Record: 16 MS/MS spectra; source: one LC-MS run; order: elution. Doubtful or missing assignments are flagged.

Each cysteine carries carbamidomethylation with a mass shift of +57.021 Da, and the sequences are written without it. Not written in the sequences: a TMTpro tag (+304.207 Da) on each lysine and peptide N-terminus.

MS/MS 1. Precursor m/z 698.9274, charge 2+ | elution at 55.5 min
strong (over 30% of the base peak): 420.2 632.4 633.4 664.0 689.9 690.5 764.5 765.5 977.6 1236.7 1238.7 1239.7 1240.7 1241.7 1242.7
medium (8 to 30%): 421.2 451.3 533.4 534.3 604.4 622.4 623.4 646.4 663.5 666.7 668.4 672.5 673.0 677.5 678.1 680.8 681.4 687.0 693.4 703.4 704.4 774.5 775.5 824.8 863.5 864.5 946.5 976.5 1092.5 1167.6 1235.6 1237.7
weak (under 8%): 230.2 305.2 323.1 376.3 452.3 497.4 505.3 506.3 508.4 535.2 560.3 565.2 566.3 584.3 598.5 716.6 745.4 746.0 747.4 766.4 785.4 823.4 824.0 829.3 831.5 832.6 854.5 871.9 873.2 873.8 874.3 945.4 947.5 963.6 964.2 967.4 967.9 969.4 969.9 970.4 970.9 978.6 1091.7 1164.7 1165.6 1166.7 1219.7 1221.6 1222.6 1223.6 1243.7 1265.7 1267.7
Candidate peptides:
* DLVAAGNK at M+1 [0.90]
Modifications: only the fixed ones
Theoretical neutral mass: 1394.8379 Da
Bond coverage: 7 of 7
Observed mass: 1395.840 Da (M+1 peak)
Marked peaks: 451.3 is y1, 565.2 is y2, 622.4 is y3, 693.4 is y4, 764.5 is y5, 863.5 is y6, 976.5 is y7, 420.2 is b1, 533.4 is b2, 632.4 is b3, 703.4 is b4, 774.5 is b5, 831.5 is b6, 945.4 is b7, 747.4 is y5-NH3, 505.3 is a2, 604.4 is a3 or y3-H2O, 452.3 is y1 iso1

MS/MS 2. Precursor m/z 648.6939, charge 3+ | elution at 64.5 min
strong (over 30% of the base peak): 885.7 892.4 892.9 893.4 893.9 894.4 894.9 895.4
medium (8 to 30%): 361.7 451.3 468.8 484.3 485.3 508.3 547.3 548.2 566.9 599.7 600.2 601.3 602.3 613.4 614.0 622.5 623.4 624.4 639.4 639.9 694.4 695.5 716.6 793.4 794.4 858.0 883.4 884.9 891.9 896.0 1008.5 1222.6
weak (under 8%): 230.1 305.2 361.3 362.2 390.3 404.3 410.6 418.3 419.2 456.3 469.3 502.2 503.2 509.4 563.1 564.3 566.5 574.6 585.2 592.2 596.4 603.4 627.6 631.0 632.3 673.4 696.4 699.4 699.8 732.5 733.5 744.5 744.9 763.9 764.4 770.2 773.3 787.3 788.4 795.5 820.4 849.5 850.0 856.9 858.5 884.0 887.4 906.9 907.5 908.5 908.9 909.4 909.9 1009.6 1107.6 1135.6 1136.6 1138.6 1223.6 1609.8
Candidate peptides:
* LEGAGFEVDKDR [0.70]
* other [0.30]
Observed mass: 1943.060 Da
Marked peaks: 361.7 is y3(2+), 468.8 is y5(2+), 699.4 is y10(2+), 763.9 is y11(2+), 418.3 is b1, 547.3 is b2, 732.5 is b5, 1008.5 is b7, 1107.6 is b8, 1222.6 is b9, 885.7 is b11(2+), 820.4 is y4-NH3, 390.3 is a1, 733.5 is b5 iso1, 1009.6 is b7 iso1, 1223.6 is b9 iso1

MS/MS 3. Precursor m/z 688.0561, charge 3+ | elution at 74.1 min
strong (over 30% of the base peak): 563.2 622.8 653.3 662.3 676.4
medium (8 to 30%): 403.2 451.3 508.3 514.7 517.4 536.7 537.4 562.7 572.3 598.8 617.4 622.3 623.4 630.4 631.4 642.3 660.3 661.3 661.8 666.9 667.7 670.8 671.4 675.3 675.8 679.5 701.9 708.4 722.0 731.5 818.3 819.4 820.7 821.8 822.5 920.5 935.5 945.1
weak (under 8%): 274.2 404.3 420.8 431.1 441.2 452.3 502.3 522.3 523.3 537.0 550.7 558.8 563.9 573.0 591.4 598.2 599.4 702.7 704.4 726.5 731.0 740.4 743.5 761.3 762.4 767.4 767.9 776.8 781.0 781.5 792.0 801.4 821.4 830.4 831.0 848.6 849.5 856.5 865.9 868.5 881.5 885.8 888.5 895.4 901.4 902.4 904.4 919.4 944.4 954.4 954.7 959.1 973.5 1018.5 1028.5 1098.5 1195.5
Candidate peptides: unknown
Observed mass: 2061.146 Da

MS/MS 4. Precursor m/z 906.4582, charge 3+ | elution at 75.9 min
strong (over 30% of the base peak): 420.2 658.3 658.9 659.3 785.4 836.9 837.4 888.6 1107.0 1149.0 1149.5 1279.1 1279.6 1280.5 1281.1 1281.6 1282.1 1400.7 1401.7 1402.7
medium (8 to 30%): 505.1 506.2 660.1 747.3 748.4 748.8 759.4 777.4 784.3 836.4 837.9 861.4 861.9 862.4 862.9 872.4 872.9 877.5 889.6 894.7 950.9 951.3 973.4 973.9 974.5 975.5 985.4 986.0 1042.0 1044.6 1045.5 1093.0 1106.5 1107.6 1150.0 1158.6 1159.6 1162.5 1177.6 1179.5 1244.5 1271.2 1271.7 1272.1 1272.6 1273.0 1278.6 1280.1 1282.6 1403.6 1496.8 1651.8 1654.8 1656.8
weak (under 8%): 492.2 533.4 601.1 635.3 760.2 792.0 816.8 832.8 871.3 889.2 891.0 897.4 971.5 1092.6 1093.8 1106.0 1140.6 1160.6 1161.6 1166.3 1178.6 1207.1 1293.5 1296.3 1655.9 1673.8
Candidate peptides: not identified
Observed mass: 2716.353 Da

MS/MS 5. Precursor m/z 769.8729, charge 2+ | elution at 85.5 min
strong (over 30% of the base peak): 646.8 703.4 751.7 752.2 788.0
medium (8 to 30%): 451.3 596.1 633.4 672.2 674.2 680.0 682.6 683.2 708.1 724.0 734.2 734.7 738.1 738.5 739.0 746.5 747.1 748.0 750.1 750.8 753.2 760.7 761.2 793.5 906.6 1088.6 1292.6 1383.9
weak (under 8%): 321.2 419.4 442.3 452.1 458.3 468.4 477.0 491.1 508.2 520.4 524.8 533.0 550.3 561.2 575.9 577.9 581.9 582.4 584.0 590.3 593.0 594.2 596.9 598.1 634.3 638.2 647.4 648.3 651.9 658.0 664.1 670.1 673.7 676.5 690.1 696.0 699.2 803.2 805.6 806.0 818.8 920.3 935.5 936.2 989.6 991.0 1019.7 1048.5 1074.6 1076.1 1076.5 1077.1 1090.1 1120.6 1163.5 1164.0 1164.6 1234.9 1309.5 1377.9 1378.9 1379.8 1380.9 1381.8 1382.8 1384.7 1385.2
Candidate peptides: unassigned
Observed mass: 1537.731 Da

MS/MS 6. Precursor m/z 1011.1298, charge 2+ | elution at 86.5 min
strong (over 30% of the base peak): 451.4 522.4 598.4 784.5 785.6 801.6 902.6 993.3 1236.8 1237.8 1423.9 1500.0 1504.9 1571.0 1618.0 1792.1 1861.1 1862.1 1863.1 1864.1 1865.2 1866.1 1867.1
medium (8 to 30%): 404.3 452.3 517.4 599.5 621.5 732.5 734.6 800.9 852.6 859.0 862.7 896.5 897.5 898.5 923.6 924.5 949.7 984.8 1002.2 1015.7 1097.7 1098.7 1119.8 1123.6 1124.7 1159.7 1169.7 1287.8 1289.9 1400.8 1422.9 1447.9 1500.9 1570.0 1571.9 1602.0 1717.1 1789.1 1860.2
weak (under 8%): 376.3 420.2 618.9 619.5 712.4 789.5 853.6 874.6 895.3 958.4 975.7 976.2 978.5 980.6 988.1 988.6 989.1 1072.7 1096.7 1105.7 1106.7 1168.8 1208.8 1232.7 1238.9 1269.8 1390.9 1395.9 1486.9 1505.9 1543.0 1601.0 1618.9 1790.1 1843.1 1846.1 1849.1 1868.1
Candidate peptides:
* VHRLLTARPRLTAGR [0.45]
* DKASLIWFK at M+1 [0.25]
* other [0.30]
The fragments do not clearly separate these candidates.
Observed mass: 2020.245 Da
Marked peaks, taking the likeliest candidate: 517.4 is y5, 1098.7 is y10, 923.6 is b5, 1504.9 is b10, 980.6 is y9-NH3, 1486.9 is b10-H2O, 376.3 is a1, 404.3 is y4 or b1, 1618.0 is y14 or b11, 1002.2 is precursor-H2O(2+), 924.5 is b5 iso1, 1505.9 is b10 iso1

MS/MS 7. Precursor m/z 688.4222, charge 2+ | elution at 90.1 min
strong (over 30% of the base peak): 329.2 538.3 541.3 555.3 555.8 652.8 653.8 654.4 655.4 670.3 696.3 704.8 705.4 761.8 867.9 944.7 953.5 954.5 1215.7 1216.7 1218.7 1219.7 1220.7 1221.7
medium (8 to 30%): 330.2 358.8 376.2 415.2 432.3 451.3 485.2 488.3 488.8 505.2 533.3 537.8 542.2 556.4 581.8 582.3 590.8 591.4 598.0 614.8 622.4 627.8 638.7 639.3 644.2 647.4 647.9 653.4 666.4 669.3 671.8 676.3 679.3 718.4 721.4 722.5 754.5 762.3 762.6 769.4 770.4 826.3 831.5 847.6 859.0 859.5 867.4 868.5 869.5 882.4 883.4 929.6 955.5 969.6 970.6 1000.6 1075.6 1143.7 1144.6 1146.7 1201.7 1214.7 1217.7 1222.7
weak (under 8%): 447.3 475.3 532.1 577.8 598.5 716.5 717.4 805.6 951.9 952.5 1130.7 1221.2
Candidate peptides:
* AATGLLLWAR [0.85]
* other [0.15]
Modifications: only the fixed ones
Theoretical neutral mass: 1374.8308 Da
Bond coverage: 7 of 9
Organism: Streptomyces formicae
Observed mass: 1374.830 Da
Marked peaks: 432.3 is y3, 929.6 is y8, 1000.6 is y9, 376.2 is b1, 447.3 is b2, 718.4 is b5, 831.5 is b6, 944.7 is b7, 1130.7 is b8, 1201.7 is b9, 754.5 is y6-NH3, 415.2 is y3-NH3 or y7(2+), 679.3 is precursor-H2O(2+)

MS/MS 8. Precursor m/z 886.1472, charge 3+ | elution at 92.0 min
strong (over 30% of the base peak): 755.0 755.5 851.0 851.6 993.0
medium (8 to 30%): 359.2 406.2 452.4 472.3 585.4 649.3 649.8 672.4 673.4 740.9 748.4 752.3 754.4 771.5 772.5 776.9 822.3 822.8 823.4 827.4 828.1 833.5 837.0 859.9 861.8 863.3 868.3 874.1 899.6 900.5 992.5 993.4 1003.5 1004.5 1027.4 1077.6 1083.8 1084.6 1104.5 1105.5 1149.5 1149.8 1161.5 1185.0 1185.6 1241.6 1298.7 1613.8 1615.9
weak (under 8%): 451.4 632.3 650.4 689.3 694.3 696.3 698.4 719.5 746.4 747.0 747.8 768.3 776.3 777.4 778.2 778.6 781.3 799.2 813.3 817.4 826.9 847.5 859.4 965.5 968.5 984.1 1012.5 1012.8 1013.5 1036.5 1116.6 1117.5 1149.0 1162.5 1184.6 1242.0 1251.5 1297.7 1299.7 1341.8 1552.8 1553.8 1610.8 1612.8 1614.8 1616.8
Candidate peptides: unassigned
Observed mass: 2655.420 Da

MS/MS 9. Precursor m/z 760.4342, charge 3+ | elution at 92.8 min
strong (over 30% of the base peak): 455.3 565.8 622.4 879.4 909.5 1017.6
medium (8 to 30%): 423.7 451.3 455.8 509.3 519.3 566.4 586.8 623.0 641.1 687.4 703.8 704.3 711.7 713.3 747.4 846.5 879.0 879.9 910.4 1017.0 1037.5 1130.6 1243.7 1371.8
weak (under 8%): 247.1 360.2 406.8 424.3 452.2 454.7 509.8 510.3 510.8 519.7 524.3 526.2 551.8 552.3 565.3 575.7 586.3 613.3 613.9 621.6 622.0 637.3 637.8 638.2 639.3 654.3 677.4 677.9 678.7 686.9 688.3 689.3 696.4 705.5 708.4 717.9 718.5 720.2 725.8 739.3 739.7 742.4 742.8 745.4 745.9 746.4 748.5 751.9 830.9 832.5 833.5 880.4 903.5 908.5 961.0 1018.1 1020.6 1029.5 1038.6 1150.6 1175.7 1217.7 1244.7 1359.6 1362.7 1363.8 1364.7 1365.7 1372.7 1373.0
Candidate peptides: unidentified
Observed mass: 2278.281 Da

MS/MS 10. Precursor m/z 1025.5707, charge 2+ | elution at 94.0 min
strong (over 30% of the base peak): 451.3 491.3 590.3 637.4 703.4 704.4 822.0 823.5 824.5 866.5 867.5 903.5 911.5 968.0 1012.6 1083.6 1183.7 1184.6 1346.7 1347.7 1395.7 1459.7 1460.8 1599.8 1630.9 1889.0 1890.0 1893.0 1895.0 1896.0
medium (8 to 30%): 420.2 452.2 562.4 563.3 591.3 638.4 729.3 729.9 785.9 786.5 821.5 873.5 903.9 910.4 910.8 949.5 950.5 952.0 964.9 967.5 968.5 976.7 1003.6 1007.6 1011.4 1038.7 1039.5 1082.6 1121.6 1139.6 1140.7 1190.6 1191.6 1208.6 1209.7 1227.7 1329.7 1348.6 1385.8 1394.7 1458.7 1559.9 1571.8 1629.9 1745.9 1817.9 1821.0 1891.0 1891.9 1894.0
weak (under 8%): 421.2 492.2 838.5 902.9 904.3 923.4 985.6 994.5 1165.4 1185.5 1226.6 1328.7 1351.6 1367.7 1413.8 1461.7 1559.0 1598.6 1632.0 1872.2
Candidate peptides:
* DAVIYTATSWWK at M+1 [0.90]
Modifications: only the fixed ones
Theoretical neutral mass: 2048.1228 Da
Bond coverage: 11 of 11
Observed mass: 2049.127 Da (M+1 peak)
Marked peaks: 451.3 is y1, 637.4 is y2, 823.5 is y3, 910.4 is y4, 1011.4 is y5, 1082.6 is y6, 1183.7 is y7, 1346.7 is y8, 1459.7 is y9, 1559.0 is y10, 1629.9 is y11, 420.2 is b1, 491.3 is b2, 590.3 is b3, 703.4 is b4, 866.5 is b5, 967.5 is b6, 1038.7 is b7, 1139.6 is b8, 1226.6 is b9, 994.5 is y5-NH3, 1328.7 is y8-H2O, 1329.7 is y8-NH3, 949.5 is b6-H2O, 1121.6 is b8-H2O, 1208.6 is b9-H2O, 1394.7 is b10-H2O, 562.4 is a3, 838.5 is a5, 421.2 is b1 iso1, 452.2 is y1 iso1, 492.2 is b2 iso1, 591.3 is b3 iso1, 638.4 is y2 iso1, 704.4 is b4 iso1

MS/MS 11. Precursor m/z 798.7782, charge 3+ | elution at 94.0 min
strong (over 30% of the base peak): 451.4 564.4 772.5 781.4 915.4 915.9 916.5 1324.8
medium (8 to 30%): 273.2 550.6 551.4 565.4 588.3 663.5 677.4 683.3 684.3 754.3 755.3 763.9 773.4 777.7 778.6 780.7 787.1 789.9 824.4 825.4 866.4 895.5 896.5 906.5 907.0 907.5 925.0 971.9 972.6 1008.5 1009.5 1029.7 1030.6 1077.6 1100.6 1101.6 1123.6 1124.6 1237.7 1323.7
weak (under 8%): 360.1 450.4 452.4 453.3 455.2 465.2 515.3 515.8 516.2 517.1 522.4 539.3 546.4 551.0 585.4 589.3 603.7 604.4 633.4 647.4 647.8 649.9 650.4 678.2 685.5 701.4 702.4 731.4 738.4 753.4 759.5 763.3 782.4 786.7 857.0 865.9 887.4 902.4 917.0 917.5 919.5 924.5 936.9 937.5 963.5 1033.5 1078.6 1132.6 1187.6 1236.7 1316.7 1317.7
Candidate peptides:
* SFLTYIASEDGQNVLK at M+1 [0.90]
Modifications: only the fixed ones
Theoretical neutral mass: 2392.3135 Da
Bond coverage: 11 of 15
Observed mass: 2393.313 Da (M+1 peak)
Marked peaks: 451.4 is y1, 564.4 is y2, 663.5 is y3, 777.7 is y4, 1077.6 is y7, 647.4 is y9(2+), 683.3 is y10(2+), 539.3 is b2, 753.4 is b4, 916.5 is b5, 1029.7 is b6, 1100.6 is b7, 1187.6 is b8, 1316.7 is b9, 865.9 is b13(2+), 915.9 is b14(2+), 971.9 is b15(2+), 546.4 is y2-H2O, 759.5 is y4-H2O, 585.4 is b8-H2O(2+), 649.9 is b9-H2O(2+), 906.5 is b14-H2O(2+), 452.4 is y1 iso1, 565.4 is y2 iso1, 778.6 is y4 iso1, 1078.6 is y7 iso1, 1101.6 is b7 iso1, 1317.7 is b9 iso1

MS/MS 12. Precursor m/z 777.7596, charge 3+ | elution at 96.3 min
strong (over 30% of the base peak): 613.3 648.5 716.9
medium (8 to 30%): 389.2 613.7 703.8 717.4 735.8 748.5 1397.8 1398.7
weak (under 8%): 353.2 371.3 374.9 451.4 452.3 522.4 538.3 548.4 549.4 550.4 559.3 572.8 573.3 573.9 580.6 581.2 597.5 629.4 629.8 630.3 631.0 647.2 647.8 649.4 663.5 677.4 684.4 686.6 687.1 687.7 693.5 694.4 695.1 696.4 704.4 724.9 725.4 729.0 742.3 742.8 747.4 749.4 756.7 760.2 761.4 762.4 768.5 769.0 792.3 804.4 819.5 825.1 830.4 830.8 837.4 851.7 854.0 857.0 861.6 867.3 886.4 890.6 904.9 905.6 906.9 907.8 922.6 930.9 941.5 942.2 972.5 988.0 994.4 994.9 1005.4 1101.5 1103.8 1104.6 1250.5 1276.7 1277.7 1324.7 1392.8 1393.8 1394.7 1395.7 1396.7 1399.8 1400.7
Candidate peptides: not identified
Observed mass: 2330.257 Da

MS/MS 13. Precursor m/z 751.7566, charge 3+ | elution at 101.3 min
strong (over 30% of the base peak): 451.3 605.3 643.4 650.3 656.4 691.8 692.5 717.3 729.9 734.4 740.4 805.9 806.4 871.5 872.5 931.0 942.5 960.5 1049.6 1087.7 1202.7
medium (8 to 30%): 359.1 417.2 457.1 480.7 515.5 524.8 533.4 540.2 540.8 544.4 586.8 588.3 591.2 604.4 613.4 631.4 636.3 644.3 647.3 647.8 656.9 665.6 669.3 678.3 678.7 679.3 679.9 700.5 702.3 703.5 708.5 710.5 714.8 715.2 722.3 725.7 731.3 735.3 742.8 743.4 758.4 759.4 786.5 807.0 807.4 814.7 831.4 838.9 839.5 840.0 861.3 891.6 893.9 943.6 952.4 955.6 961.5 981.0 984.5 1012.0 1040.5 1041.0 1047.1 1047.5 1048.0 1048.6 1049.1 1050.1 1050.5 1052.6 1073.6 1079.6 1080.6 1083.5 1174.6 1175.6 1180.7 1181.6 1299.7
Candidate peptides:
* LGEINELTHAIDQGLLGR [0.99]
Modifications: only the fixed ones
Theoretical neutral mass: 2252.2449 Da
Bond coverage: 9 of 17
Organism: Streptomyces formicae
Observed mass: 2252.248 Da
Marked peaks: 643.4 is y6, 758.4 is y7, 871.5 is y8, 942.5 is y9, 1079.6 is y10, 540.2 is y10(2+), 1180.7 is y11, 604.4 is b3, 831.4 is b5, 960.5 is b6, 1073.6 is b7, 1174.6 is b8, 656.4 is b9(2+), 691.8 is b10(2+), 805.9 is b12(2+), 647.3 is y12(2+) or b9-H2O(2+), 644.3 is y6 iso1, 943.6 is y9 iso1, 961.5 is b6 iso1, 1175.6 is b8 iso1

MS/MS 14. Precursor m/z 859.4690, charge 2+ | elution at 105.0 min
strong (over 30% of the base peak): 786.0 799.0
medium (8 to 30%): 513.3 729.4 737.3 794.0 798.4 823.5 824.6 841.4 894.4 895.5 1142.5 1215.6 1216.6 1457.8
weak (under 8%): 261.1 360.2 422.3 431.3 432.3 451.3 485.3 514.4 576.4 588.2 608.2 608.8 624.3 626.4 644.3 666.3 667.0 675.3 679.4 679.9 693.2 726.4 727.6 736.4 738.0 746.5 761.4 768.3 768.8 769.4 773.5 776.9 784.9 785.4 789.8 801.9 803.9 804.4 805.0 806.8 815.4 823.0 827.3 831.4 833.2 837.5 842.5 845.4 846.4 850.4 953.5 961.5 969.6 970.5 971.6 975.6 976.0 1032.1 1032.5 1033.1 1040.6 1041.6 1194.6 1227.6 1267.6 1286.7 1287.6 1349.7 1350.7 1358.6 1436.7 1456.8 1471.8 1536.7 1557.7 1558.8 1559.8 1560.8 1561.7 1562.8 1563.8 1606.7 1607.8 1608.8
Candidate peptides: no peptide assigned
Observed mass: 1716.923 Da

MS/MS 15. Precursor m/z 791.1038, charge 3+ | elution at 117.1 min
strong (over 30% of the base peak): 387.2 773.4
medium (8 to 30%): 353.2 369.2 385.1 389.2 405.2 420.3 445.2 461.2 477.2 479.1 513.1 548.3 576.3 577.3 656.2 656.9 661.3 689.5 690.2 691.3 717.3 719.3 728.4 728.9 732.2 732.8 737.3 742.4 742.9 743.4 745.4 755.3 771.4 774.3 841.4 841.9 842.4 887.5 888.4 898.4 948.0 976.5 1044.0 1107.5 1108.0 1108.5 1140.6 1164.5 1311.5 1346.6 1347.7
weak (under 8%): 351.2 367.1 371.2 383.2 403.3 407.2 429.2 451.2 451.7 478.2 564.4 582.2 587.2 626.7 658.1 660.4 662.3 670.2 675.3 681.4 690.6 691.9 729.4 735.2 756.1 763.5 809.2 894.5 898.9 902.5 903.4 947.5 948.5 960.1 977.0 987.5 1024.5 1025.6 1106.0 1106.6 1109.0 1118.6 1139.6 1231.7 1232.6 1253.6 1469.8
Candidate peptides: none found
Observed mass: 2370.290 Da

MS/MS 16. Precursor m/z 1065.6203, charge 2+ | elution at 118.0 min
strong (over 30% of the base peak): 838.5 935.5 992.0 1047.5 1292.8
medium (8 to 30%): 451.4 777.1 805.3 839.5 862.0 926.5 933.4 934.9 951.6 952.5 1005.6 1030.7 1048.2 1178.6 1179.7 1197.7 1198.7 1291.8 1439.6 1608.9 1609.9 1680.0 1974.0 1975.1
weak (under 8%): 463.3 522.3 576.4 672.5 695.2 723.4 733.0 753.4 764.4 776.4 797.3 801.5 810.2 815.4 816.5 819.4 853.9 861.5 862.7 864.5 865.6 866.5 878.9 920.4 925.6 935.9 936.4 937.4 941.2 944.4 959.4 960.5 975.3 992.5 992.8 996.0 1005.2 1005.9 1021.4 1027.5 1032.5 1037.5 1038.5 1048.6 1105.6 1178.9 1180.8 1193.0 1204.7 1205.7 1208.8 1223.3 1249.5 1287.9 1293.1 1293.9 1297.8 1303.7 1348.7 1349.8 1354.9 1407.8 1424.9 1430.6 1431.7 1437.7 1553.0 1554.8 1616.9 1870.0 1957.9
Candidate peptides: none found
Observed mass: 2129.226 Da

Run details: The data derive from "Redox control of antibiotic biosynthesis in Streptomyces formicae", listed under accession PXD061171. The sample material stems from Streptomyces formicae. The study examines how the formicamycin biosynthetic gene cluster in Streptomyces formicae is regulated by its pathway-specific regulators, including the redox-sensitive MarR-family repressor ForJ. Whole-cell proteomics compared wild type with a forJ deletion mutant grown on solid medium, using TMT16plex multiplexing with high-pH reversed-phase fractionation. Sample details: material: whole-cell biomass; medium: SFM agar; time: 5 days growth. The protein sample was treated with trypsin for digestion. The spectra come from Orbitrap Eclipse, and fragmentation was by CID. MS2 resolution: low (0.5 m/z tolerance).